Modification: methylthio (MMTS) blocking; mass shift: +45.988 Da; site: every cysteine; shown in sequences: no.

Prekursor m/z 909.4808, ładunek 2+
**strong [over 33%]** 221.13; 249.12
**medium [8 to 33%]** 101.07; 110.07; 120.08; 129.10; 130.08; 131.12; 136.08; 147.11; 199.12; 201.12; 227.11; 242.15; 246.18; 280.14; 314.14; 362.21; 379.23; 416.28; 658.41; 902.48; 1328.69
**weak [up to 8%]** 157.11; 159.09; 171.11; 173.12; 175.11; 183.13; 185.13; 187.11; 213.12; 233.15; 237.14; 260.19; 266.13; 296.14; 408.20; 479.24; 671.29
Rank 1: TFLQPESIEDLEGIVK - 90%
Modifications: none | Molecular formula: C82H132N18O28 | Calculated monoisotopic mass: 1816.9458 Da | Error: +0.7 ppm | Backbone bonds with an ion: 5 of 15 | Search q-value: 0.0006 | Measured neutral mass: 1816.947 Da | Stretches of unproven order: T1-F2, P5-I8, E9-D10, L11-K16
Fragment matches: 120.08 is immonium F, 129.10 is y(1)-H2O, 221.13 is a(2), 242.15 is int LQ, 249.12 is b(2), 362.21 is b(3), 658.41 is y(6), 671.29 is int PESIED, 902.48 is y(8), 1328.69 is y(12)

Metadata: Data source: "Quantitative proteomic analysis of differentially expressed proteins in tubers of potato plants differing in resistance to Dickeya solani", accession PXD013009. Origin (species): Solanum tuberosum. Sample conditions: material: tuber tissue. The protein sample was treated with trypsin for digestion. The mass spectrometer used for acquisition was Q Exactive.